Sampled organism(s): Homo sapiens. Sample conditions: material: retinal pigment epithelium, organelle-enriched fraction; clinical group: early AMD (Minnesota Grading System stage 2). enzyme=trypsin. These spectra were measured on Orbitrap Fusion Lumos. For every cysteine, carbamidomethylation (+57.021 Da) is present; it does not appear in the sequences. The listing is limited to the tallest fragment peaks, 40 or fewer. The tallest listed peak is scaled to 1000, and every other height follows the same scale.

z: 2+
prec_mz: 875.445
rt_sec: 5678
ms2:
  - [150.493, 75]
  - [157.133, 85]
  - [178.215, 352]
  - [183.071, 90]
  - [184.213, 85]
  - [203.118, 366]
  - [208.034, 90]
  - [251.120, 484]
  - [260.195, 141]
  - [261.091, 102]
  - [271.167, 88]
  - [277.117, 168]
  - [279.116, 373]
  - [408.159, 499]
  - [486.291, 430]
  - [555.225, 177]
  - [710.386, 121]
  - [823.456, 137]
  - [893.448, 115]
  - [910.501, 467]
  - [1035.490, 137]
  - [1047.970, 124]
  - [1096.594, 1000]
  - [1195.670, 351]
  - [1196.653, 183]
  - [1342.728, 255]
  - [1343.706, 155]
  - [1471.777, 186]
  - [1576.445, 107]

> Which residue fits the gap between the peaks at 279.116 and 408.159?
The observed gap, 129.043, agrees with the residue mass of glutamate (E), 129.043.

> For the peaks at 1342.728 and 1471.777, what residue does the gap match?
The observed gap, 129.049, agrees with the residue mass of glutamate (E), 129.043.

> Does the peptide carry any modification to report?
No modifications to list.

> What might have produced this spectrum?
FMEFVSVSVTHPELK
Estimated probability: 99%

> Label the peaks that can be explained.
y2 at 260.195, y4 at 486.291, y7 at 823.456, y8 at 910.501, y10 at 1096.594, y11 at 1195.670, y12 at 1342.728, y13 at 1471.777, b2 at 279.116, b3 at 408.159, b4 at 555.225, a2 at 251.120, internal-ME at 261.091, internal-EF at 277.117

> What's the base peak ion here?
The annotation at m/z 1096.594 is y10, which stands for the last 10 residues (SVSVTHPELK), charge 1+.